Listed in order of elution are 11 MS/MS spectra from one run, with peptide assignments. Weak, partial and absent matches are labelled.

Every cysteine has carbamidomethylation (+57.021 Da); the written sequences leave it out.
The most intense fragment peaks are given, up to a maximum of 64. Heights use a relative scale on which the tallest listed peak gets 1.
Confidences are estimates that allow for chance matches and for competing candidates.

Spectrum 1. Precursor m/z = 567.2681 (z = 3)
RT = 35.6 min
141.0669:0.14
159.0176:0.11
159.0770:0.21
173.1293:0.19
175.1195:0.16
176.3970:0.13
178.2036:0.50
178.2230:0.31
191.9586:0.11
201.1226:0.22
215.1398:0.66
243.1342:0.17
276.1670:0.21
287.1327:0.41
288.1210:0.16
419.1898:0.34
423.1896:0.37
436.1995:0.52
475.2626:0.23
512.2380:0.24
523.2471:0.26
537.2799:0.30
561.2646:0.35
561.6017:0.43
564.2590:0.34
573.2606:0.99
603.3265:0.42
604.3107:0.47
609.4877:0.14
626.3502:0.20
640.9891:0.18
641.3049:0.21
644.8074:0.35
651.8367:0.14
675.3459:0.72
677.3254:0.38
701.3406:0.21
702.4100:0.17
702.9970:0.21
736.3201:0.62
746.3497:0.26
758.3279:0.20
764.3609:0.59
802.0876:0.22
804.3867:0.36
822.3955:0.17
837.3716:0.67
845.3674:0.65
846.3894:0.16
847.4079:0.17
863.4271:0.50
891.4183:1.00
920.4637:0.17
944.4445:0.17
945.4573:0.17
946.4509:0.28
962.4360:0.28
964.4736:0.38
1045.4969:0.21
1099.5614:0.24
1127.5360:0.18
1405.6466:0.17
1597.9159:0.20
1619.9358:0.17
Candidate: YRLEDSVTYHCSR(me), more likely than not
Fragment ions: 276.1670: y2 | 436.1995: y3 | 573.2606: y4 | 287.1327: y4++ | 736.3201: y5 | 837.3716: y6 | 419.1898: y6++ | 512.2380: y8++ | 677.3254: b5 | 764.3609: b6 | 863.4271: b7 | 964.4736: b8 | 1127.5360: b9 | 746.3497: b6-H2O | 561.2646: parent-H2O+++ | 561.6017: parent-H2O+++ M+1

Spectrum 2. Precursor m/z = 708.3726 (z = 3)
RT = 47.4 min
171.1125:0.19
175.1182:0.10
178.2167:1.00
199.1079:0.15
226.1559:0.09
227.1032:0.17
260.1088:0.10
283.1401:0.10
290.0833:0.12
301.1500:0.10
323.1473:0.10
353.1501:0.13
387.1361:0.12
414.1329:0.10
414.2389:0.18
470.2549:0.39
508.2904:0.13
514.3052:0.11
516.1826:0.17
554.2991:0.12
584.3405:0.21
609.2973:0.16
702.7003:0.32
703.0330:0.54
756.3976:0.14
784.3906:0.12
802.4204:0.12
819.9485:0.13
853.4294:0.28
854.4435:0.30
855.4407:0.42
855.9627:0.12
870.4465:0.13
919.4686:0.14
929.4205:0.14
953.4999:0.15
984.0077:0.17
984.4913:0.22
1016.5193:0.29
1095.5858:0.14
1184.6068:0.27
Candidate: REEAPSLRPAPP(ox)PISGGGYR, less likely; or REEAPSLRPAPPP(ox)ISGGGYR, less likely
Localization is not certain.
Fragment ions, taking the likeliest candidate: 175.1182: y1 | 919.4686: y9 | 1016.5193: y10 | 1184.6068: y12 | 984.0077: y19++ | 470.2549: b8++ | 554.2991: b10++ | 283.1401: b5-H2O++ | 702.7003: parent-NH3+++ | 703.0330: parent-NH3+++ M+1

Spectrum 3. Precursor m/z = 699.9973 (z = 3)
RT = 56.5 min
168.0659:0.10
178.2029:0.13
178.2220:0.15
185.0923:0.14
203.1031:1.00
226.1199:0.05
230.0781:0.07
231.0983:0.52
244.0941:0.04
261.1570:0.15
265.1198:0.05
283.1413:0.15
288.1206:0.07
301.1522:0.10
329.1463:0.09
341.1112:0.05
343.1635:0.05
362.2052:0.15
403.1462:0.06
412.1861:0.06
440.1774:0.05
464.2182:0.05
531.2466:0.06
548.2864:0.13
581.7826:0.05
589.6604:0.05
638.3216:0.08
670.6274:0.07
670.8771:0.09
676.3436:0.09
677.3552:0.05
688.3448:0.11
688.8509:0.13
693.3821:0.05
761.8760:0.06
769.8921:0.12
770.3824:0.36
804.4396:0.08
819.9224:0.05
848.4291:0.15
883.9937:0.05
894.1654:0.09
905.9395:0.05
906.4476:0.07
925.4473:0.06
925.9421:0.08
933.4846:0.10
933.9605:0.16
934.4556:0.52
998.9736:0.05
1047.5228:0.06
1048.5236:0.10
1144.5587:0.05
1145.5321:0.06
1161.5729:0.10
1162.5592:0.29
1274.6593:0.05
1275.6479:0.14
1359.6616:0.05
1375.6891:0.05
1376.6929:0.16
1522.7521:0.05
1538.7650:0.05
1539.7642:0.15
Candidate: TEGDGVYTLN(deam)NEKQWTNK, about even; or TEGDGVYTLNN(deam)EKQWTNK, about even
Localization is not certain.
Fragment ions, taking the likeliest candidate: 261.1570: y2 | 362.2052: y3 | 548.2864: y4 | 676.3436: y5 | 804.4396: y6 | 933.4846: y7 | 1047.5228: y8 | 1162.5592: y9 | 581.7826: y9++ | 1275.6479: y10 | 638.3216: y10++ | 1376.6929: y11 | 688.8509: y11++ | 1539.7642: y12 | 770.3824: y12++ | 819.9224: y13++ | 848.4291: y14++ | 905.9395: y15++ | 934.4556: y16++ | 998.9736: y17++ | 231.0983: b2 | 288.1206: b3 | 403.1462: b4 | 1144.5587: y9-H2O | 1145.5321: y9-NH3 | 1359.6616: y11-NH3 | 1522.7521: y12-NH3 | 761.8760: y12-NH3++ | 925.4473: y16-H2O++ | 925.9421: y16-NH3++ | 203.1031: a2 | 230.0781: internal N(deam)N | 244.0941: internal NE | 265.1198: internal YT | 329.1463: internal GDGV | 343.1635: internal LN(deam)N | 906.4476: y15++ M+1

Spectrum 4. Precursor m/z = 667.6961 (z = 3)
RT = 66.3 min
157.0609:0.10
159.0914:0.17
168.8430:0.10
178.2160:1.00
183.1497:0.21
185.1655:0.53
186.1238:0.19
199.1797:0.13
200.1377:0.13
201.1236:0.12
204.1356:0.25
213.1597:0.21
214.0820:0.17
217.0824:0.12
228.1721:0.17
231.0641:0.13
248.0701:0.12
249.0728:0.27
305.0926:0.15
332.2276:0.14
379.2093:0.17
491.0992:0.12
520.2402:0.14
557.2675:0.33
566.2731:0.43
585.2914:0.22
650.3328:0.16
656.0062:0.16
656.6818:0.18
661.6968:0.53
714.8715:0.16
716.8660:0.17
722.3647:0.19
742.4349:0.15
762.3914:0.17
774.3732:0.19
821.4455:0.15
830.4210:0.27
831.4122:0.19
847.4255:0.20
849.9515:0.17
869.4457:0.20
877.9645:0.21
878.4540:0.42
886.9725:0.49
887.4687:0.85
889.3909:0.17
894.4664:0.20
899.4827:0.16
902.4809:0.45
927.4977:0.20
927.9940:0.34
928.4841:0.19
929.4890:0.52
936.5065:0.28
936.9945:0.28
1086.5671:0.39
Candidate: KVLLDGVQNPRPEDLVGK with an aluminium ion in place of three protons (+23.958 Da); the site is not settled, about even
Fragment ions: 204.1356: y2 | 379.2093: y7++ | 774.3732: y14++ | 887.4687: y16++ | 936.9945: y17++ | 228.1721: b2 | 849.9515: b15++ | 899.4827: b16++ | 927.9940: b17++ | 186.1238: y2-H2O | 200.1377: y4-NH3++ | 878.4540: y16-H2O++ | 928.4841: y17-NH3++ | 661.6968: parent-H2O+++

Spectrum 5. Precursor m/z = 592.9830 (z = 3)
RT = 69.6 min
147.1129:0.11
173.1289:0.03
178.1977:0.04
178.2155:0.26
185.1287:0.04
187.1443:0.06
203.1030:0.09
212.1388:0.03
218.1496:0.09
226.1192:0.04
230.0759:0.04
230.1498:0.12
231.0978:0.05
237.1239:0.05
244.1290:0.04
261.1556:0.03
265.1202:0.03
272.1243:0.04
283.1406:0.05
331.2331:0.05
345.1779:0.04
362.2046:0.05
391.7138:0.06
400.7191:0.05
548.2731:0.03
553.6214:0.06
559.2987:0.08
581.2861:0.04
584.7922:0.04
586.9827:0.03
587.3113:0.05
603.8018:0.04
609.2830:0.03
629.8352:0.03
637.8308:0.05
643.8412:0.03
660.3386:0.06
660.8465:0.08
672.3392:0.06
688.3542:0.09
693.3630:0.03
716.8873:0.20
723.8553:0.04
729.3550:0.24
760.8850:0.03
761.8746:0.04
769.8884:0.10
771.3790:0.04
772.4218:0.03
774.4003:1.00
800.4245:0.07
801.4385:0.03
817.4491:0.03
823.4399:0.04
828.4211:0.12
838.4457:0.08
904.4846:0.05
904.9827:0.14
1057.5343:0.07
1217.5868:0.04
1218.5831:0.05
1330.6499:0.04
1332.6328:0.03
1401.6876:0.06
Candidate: TKDLLFRDD(-h2o)TVCLAK, less likely; or TKDLLFRD(-h2o)DTVCLAK, less likely; or TKDLLFRDDT(-h2o)VCLAK, less likely
Localization is not certain.
Fragment ions, taking the likeliest candidate: 147.1129: y1 | 218.1496: y2 | 331.2331: y3 | 603.8018: y10++ | 660.3386: y11++ | 716.8873: y12++ | 774.4003: y13++ | 838.4457: y14++ | 559.2987: y14+++ | 230.1498: b2 | 345.1779: b3 | 643.8412: b11++ | 723.8553: b12++ | 771.3790: y7-NH3 | 212.1388: b2-H2O | 586.9827: parent-H2O+++ | 587.3113: parent-NH3+++ | 185.1287: internal LA | 244.1290: internal KD | 660.8465: y11++ M+1

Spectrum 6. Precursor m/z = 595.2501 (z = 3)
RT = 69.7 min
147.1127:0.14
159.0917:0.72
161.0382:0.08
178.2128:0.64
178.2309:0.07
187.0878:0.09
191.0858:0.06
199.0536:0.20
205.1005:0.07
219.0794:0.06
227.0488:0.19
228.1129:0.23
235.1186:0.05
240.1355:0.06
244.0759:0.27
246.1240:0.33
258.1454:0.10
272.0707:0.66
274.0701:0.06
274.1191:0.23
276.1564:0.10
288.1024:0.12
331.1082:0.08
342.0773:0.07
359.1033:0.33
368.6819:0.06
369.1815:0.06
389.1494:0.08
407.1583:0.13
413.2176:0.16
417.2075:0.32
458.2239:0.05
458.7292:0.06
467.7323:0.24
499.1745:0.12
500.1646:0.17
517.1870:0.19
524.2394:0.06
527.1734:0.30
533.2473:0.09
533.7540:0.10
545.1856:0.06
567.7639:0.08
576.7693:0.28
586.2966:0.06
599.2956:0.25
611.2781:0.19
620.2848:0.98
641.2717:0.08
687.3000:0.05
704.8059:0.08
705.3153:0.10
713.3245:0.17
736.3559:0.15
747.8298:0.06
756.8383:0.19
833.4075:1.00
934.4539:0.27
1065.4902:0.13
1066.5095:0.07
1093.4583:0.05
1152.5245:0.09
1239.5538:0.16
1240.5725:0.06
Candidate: CQ(-nh3)SWSSMTPHWHEK, highly likely
Theoretical neutral mass: 1782.7243 Da
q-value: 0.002
Fragment ions: 147.1127: y1 | 276.1564: y2 | 413.2176: y3 | 599.2956: y4 | 736.3559: y5 | 368.6819: y5++ | 833.4075: y6 | 417.2075: y6++ | 934.4539: y7 | 467.7323: y7++ | 1065.4902: y8 | 533.2473: y8++ | 1152.5245: y9 | 576.7693: y9++ | 1239.5538: y10 | 620.2848: y10++ | 713.3245: y11++ | 756.8383: y12++ | 272.0707: b2 | 359.1033: b3 | 545.1856: b4 | 258.1454: y2-H2O | 458.7292: y7-H2O++ | 567.7639: y9-H2O++ | 611.2781: y10-H2O++ | 704.8059: y11-NH3++ | 747.8298: y12-H2O++ | 342.0773: b3-NH3 | 527.1734: b4-H2O | 244.0759: a2 | 331.1082: a3 | 517.1870: a4 | 191.0858: internal SM-CO | 219.0794: internal SM | 235.1186: internal PH | 246.1240: internal SW-CO | 274.1191: internal SW | 407.1583: internal SSMT | 687.3000: internal PHWHE | 159.0917: Imm-W | 533.7540: y8++ M+1

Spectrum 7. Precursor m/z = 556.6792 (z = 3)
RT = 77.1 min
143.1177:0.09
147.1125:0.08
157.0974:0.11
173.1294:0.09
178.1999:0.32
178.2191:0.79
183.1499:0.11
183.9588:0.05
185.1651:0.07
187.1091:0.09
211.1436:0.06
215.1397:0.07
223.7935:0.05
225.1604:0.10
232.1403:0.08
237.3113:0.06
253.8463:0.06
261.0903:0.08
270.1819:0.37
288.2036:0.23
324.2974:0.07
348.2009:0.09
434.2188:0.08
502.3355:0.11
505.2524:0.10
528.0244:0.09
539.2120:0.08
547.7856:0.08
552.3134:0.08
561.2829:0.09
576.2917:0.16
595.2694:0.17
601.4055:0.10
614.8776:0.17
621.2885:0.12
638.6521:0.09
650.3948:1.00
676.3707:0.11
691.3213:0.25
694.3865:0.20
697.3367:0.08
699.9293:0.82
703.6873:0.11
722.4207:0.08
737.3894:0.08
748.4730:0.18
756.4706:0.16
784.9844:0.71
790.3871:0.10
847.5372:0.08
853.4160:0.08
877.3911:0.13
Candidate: VGLVAVD(-h2o)KGVFVLNKK, highly likely
Theoretical neutral mass: 1667.0134 Da
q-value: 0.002
Fragment ions: 147.1125: y1 | 502.3355: y4 | 601.4055: y5 | 748.4730: y6 | 847.5372: y7 | 614.8776: y11++ | 650.3948: y12++ | 699.9293: y13++ | 756.4706: y14++ | 784.9844: y15++ | 157.0974: b2 | 270.1819: b3

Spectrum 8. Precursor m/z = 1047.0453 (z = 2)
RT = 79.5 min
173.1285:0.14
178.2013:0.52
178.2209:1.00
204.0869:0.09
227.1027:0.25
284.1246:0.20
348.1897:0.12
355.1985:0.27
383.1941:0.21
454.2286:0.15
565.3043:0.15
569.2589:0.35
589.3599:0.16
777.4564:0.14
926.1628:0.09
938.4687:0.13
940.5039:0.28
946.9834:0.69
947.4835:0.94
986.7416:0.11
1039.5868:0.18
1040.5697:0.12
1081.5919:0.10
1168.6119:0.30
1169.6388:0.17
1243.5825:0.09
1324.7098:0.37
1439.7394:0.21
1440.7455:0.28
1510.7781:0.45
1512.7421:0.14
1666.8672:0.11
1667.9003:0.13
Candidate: SLPEGVAN(deam)GVEVYSTKINSK, almost certain
Theoretical neutral mass: 2092.0688 Da
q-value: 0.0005
Fragment ions: 348.1897: y3 | 589.3599: y5 | 777.4564: y7 | 940.5039: y8 | 1039.5868: y9 | 1168.6119: y10 | 1324.7098: y12 | 1439.7394: y13 | 1510.7781: y14 | 1666.8672: y16 | 946.9834: y18++ | 938.4687: y18-NH3++ | 565.3043: b6-H2O | 173.1285: a2 | 284.1246: internal PEG | 383.1941: internal PEGV | 454.2286: internal PEGVA | 569.2589: internal PEGVAN(deam) | 947.4835: y18++ M+1 | 1440.7455: y13 M+1

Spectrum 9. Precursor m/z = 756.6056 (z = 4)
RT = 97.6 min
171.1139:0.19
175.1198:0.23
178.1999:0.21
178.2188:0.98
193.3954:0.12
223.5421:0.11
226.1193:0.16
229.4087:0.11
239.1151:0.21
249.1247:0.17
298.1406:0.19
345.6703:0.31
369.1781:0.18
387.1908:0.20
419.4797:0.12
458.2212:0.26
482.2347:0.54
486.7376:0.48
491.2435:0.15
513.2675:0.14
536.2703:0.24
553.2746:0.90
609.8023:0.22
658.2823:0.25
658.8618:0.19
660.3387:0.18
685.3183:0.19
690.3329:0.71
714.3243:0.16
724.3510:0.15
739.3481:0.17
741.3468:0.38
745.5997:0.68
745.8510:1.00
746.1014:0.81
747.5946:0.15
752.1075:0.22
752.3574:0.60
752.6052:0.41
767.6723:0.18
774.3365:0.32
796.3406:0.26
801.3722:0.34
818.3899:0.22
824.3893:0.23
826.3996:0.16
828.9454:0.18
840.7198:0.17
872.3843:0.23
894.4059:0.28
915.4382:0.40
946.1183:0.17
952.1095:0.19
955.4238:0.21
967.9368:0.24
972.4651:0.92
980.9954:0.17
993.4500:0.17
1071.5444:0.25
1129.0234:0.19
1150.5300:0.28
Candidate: AVDTVHTPEAAANFELTFVGPQHAGSYR with a calcium ion in place of two protons (+37.947 Da) (unlocalised), highly likely
Fragment ions: 175.1198: y1 | 482.2347: y4 | 553.2746: y5 | 690.3329: y6 | 345.6703: y6++ | 818.3899: y7 | 915.4382: y8 | 458.2212: y8++ | 972.4651: y9 | 486.7376: y9++ | 1071.5444: y10 | 536.2703: y10++ | 609.8023: y11++ | 660.3387: y12++ | 1150.5300: y21++ | 685.3183: y25++++ | 171.1139: b2 | 387.1908: b4 | 724.3510: b7 | 658.2823: b13++ | 796.3406: b15++ | 824.3893: b23+++ | 801.3722: y7-NH3 | 955.4238: y9-NH3 | 369.1781: b4-H2O | 894.4059: b17-H2O++ | 967.9368: b18-H2O++ | 752.1075: parent-H2O++++ | 752.3574: parent-NH3++++ | 226.1193: internal PQ | 239.1151: internal HT | 249.1247: internal TF | 752.6052: parent-NH3++++ M+1

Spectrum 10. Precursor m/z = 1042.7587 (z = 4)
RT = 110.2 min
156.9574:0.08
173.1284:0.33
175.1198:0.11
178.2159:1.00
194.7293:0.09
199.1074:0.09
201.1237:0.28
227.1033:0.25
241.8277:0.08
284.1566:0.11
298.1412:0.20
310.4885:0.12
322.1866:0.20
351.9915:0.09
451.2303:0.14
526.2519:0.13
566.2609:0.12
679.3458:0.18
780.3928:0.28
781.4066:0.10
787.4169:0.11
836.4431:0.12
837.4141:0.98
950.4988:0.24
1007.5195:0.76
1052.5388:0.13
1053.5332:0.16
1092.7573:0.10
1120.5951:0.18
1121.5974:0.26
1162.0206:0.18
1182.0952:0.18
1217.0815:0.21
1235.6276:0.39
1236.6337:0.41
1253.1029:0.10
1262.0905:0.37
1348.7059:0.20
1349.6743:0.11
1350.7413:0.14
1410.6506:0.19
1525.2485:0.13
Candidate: unidentified

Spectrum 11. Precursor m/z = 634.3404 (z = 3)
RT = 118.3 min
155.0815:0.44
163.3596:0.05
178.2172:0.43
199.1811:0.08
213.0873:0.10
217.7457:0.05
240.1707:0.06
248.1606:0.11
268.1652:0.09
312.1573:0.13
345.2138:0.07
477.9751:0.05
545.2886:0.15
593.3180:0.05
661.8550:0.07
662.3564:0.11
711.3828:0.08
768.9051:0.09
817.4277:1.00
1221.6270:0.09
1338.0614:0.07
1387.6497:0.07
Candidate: GPIPDVTFELLREGETK, highly likely
Theoretical neutral mass: 1899.9942 Da
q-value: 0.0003
Fragment ions: 248.1606: y2 | 1221.6270: y10 | 661.8550: y11++ | 711.3828: y12++ | 768.9051: y13++ | 817.4277: y14++ | 545.2886: y14+++ | 155.0815: b2 | 268.1652: b3 | 662.3564: b7-H2O | 240.1707: a3 | 213.0873: internal PD | 312.1573: internal PDV

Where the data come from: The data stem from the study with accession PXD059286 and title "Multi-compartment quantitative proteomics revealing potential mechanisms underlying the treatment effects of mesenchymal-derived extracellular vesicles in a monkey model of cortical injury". The sample under study is from Macaca mulatta. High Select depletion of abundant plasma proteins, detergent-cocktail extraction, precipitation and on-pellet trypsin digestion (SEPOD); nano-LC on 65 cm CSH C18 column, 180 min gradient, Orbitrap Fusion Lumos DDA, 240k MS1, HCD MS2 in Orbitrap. The sample: material: depleted plasma; health: cortical injury of primary motor cortex; time: 14 days after injury (before second infusion). The sample was digested using trypsin. Fragmentation was carried out by HCD, with Orbitrap Fusion Lumos as the instrument.